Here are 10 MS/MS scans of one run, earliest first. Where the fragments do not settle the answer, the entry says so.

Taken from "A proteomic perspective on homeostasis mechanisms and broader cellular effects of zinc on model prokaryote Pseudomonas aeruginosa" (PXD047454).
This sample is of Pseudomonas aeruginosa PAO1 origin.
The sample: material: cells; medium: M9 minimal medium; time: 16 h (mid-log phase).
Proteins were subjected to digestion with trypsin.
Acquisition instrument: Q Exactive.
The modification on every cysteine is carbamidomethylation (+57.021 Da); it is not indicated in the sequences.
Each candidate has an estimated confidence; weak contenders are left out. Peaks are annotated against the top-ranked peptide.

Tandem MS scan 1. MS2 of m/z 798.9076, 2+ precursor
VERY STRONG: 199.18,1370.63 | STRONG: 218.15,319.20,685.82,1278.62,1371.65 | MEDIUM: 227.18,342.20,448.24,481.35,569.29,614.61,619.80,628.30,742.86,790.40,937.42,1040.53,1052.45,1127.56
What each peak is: 199.18: a2, 218.15: y2, 227.18: b2, 319.20: y3, 342.20: b3, 448.24: y4, 619.80: y11-NH3++, 628.30: y11++, 685.82: y12++, 790.40: precursor-NH3++, 937.42: b8, 1040.53: y9, 1127.56: y10, 1278.62: b11, 1370.63: y12
Interpretation: LIDQSTQEIVETAK and a sodium ion in place of a proton (+21.982 Da), position not fixed by the fragments - good
Observed mass: 1595.801 Da

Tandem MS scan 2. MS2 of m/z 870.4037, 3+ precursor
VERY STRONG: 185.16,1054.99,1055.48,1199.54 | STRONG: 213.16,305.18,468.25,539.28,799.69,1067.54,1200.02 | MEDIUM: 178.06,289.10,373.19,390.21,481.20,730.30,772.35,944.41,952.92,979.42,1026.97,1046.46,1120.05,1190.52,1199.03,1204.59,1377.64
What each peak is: nothing assigned
Interpretation: none found
Observed mass: 2608.189 Da

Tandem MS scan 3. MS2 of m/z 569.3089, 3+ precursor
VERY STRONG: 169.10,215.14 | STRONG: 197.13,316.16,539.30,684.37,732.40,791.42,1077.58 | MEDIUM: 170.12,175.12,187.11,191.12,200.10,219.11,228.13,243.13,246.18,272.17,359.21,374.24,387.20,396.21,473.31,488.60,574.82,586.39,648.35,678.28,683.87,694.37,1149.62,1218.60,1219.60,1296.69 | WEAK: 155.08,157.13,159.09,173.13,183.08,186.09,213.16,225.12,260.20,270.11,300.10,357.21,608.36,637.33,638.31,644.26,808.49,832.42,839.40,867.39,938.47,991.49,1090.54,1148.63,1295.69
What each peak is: 155.08: int. PG, 169.10: int. PA, 191.12: int. AF-CO, 213.16: int. VI, 215.14: a2, 219.11: int. AF, 225.12: b2-H2O, 228.13: int. VQ, 243.13: b2, 246.18: y2, 316.16: int. PAF, 357.21: y3-NH3, 374.24: y3, 387.20: int. PAFA, 473.31: y4, 488.60: y14+++, 539.30: y10++, 574.82: y11++, 586.39: y5, 648.35: y12++, 683.87: y13++, 684.37: y13++ isotope, 732.40: y14++, 1077.58: y10, 1148.63: y11, 1295.69: y12, 1296.69: y12 isotope
Interpretation: EIPAFAPGDTVIVQVK + a sodium ion in place of a proton (+21.982 Da) (site open) - good
Observed mass: 1704.905 Da

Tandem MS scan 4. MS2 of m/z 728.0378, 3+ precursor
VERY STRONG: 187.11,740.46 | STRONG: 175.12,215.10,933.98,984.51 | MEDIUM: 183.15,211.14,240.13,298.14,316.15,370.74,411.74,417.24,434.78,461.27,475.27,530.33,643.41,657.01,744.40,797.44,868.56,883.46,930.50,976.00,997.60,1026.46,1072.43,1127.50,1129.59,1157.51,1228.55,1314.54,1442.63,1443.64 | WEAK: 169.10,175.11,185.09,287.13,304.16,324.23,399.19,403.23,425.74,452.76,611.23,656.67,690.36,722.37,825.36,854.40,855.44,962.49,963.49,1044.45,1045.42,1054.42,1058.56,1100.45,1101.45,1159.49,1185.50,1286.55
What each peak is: 175.12: y1, 183.15: int. PI-CO, 187.11: a2, 211.14: int. PI, 215.10: b2, 287.13: y2-NH3, 298.14: b3-H2O, 304.16: y2, 316.15: b3, 324.23: int. PII, 370.74: y6++, 399.19: b4-H2O, 417.24: y3, 434.78: y7++, 530.33: y4, 611.23: b6, 643.41: y5, 656.67: y17+++, 657.01: y17+++ isotope, 722.37: precursor-NH3+++, 740.46: y6, 825.36: b8, 868.56: y7, 883.46: y15++, 933.98: y16++, 984.51: y17++, 997.60: y8, 1054.42: b10-H2O, 1072.43: b10, 1157.51: a11, 1185.50: b11, 1286.55: a12, 1314.54: b12, 1442.63: b13, 1443.64: b13 isotope
Interpretation: DVTTGDTLCSIEKPIILER plus a sodium ion in place of a proton (+21.982 Da), site not determined - good
Observed mass: 2181.092 Da

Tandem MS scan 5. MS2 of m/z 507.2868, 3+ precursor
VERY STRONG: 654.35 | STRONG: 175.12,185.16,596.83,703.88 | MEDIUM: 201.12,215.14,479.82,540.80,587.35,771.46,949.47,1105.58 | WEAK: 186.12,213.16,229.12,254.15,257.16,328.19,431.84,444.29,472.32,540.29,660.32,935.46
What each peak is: 175.12: y1, 185.16: a2, 201.12: int. DL-CO, 213.16: b2, 215.14: int. LT, 229.12: int. DL, 257.16: y2-NH3, 328.19: b3, 444.29: y4, 540.29: y10++, 596.83: y11++, 654.35: y12++, 703.88: y13++, 949.47: y9-NH3
Interpretation: IVDLLTEQAAAVVR plus a sodium ion in place of a proton (+21.982 Da), site not determined - tentative
Observed mass: 1518.839 Da

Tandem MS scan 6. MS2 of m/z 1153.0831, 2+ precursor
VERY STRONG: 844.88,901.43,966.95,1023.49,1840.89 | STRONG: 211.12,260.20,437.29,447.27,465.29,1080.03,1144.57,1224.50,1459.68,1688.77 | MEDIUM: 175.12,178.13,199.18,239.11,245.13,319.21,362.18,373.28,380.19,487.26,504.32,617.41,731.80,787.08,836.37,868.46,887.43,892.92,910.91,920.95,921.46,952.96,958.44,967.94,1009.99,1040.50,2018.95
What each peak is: 199.18: a2, 211.12: int. TH-CO, 239.11: int. TH, 245.13: int. IM, 260.20: y2, 373.28: y3, 437.29: a4, 447.27: b4-H2O, 465.29: b4, 504.32: y4, 617.41: y5, 836.37: b15-NH3++, 844.88: b15++, 868.46: y7, 892.92: b16-NH3++, 901.43: b16++, 920.95: y16++, 921.46: y16++ isotope, 958.44: b17-NH3++, 966.95: b17++, 1023.49: b18++, 1080.03: b19++, 1144.57: precursor-NH3++, 1688.77: b15, 1840.89: y16
Interpretation: IITHPNFNGNTLDNDIMLIK + a sodium ion in place of a proton (+21.982 Da) (site open) - tentative
Observed mass: 2304.152 Da

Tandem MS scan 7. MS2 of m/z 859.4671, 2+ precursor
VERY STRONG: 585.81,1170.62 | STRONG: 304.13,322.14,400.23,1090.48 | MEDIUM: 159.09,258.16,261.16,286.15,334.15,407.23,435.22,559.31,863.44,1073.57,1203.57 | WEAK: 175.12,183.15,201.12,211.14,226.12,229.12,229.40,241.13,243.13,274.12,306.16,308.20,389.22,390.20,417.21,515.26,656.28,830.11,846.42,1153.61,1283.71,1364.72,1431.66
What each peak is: 175.12: y1, 183.15: int. LP-CO, 211.14: int. LP, 258.16: y2-H2O, 261.16: int. FL, 304.13: b3-H2O, 308.20: int. LPP, 322.14: b3, 407.23: a4, 417.21: b4-H2O, 435.22: b4, 585.81: y10++, 863.44: y7, 1073.57: y9, 1153.61: y10-NH3, 1170.62: y10, 1283.71: y11
Interpretation: SSFLLPPLPNTQFTR - good
PTMs: none; Explained intensity: 67%; Bond coverage: 6 of 14; Observed mass: 1716.920 Da; Termini: one end was not made by the enzyme; Order not fixed by the main ion series: S1-F3, P7-L8, P9-T14

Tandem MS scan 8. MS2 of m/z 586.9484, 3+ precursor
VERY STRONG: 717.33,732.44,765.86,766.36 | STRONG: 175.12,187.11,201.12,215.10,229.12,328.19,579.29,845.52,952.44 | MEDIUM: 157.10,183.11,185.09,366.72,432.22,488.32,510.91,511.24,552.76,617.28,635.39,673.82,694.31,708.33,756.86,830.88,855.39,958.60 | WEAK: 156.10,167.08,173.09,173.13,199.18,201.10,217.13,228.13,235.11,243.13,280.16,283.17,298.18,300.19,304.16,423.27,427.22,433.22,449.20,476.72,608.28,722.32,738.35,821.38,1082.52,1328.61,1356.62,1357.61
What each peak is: 157.10: int. PS-CO, 167.08: int. PS-H2O, 175.12: y1, 185.09: int. PS, 187.11: int. VD-CO, 201.12: a2, 215.10: int. VD, 229.12: b2, 298.18: a3, 304.16: y2, 432.22: y4, 449.20: int. PSLE[+21.9819], 510.91: y14+++, 511.24: y14+++ isotope, 579.29: y5, 617.28: y11++, 673.82: y12++, 694.31: y6, 708.33: y13-H2O++, 717.33: y13++, 756.86: y14-H2O++, 765.86: y14++, 766.36: y14++ isotope, 821.38: y15-H2O++, 1082.52: y10
Interpretation: VEPSLEAAFVDFGAER with a sodium ion in place of a proton (+21.982 Da) (unlocalised) - good
Observed mass: 1757.823 Da

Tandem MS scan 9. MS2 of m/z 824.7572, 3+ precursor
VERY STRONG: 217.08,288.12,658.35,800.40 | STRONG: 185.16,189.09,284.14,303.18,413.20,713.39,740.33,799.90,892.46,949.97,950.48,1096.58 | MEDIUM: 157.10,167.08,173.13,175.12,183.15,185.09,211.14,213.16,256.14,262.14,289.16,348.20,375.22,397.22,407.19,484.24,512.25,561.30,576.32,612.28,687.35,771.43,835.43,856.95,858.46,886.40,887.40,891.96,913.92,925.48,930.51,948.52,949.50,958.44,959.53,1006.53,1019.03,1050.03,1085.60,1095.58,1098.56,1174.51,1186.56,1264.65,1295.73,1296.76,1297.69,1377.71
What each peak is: 189.09: a2, 217.08: b2, 262.14: y2, 288.12: b3, 375.22: y3, 397.22: int. IPW, 512.25: int. PWID, 561.30: y4, 612.28: int. PTEHF, 658.35: y5, 771.43: y6, 1085.60: y10, 1174.51: b11, 1295.73: y12
Interpretation: SEAFPTEHFGAPLGGSLIPWIDK at M+3 - good
PTMs: none; Explained intensity: 33%; Bond coverage: 9 of 22; Observed mass: 2471.250 Da (M+3 peak); Order not fixed by the main ion series: S1-E2, F4-A11, P12-L13, G14-L17, D22-K23

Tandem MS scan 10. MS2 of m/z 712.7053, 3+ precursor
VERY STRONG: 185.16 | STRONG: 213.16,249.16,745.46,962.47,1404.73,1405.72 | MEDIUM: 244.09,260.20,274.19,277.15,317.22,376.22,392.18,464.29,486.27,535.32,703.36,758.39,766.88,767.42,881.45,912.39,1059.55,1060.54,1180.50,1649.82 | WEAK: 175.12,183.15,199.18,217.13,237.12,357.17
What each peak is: 185.16: a2, 213.16: b2, 244.09: int. DQ, 249.16: int. YL-CO, 260.20: y2, 277.15: int. YL, 317.22: y3, 357.17: int. LDQ, 376.22: b3, 392.18: int. YLD, 464.29: y4, 486.27: int. PLAFG, 535.32: y5, 745.46: y7, 758.39: y13-NH3++, 766.88: y13++, 962.47: y16++, 1059.55: y9, 1060.54: b9-NH3, 1404.73: y12
Interpretation: LVYLDQPFTYEPLAFGLK plus a sodium ion in place of a proton (+21.982 Da), site not determined - good
Observed mass: 2135.094 Da